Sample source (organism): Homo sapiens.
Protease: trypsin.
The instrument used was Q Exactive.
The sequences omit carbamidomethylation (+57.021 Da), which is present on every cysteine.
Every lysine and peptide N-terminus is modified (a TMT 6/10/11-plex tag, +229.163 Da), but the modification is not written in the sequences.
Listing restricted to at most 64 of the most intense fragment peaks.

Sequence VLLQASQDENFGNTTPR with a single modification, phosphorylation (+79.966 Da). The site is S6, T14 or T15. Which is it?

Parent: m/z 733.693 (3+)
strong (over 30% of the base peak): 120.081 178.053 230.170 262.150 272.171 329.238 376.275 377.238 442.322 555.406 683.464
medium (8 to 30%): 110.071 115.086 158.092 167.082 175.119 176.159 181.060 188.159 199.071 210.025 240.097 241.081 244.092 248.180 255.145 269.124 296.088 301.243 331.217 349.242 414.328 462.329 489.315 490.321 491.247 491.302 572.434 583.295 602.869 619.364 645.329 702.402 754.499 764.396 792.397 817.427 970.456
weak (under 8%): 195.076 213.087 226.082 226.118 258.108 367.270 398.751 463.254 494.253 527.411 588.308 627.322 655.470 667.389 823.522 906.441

It is S6, and not T14, that fits y5 at 588.308, y6 at 645.329 and y7 at 792.397. The ion evidence from y5 at 588.308, y6 at 645.329 and y7 at 792.397 matches a modified S6 and not a modification on T15. S6 is the site: VLLQAS[Phospho]QDENFGNTTPR.

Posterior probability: 0.99
Fragment matches: imm. F at 120.081 | y1-NH3 at 158.092 | y1 at 175.119 | whole tag at 230.170 | int QD at 244.092 | y2-NH3 at 255.145 | y2 at 272.171 | a1 at 301.243 | b1 at 329.238 | a2 at 414.328 | b2 at 442.322 | a3 at 527.411 | b3 at 555.406 | y5 at 588.308 | y6-H2O at 627.322 | y6 at 645.329 | a4 at 655.470 | b4 at 683.464 | b5 at 754.499 | y7 at 792.397 | b6-H3PO4 at 823.522 | y8 at 906.441